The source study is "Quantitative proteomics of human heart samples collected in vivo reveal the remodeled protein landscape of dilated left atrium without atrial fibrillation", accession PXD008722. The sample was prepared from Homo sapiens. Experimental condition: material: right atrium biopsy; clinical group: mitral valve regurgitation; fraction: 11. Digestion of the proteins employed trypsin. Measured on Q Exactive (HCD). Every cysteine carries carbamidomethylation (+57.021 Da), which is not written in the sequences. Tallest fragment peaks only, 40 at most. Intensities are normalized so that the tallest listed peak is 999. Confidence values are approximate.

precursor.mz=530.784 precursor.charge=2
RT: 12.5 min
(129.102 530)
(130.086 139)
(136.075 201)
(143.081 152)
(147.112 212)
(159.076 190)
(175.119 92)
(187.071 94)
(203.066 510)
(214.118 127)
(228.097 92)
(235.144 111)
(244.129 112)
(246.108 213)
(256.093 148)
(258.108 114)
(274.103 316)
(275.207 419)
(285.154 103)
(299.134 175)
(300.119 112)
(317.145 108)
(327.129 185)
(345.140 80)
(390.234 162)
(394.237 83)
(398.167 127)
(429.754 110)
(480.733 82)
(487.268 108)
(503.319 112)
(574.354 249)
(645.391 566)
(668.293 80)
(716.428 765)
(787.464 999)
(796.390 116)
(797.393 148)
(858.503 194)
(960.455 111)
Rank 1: SN[Deamidated]AAAAALDKK
Confidence: 99%
Elemental formula: C44H77N13O17
Theoretical neutral mass: 1059.5560 Da
Residues the ladder does not order: none
Fragment assignments:
y1: 147.112
y2: 275.207
y3: 390.234
y4: 503.319
y5: 574.354
y6: 645.391
y7: 716.428
y8: 787.464
y8^2: 394.237
y9: 858.503
y9^2: 429.754
y10^2: 487.268
b2: 203.066
b3: 274.103
b4: 345.140
y1-18: 129.102
y1-17: 130.086
b3-18: 256.093
b4-18: 327.129
b5-18: 398.167
a3: 246.108
a4: 317.145
internal AA: 143.081
internal N[Deamidated]A-28: 159.076
internal N[Deamidated]A: 187.071
internal AAA: 214.118
internal DK: 244.129
internal N[Deamidated]AA: 258.108
internal AAAA: 285.154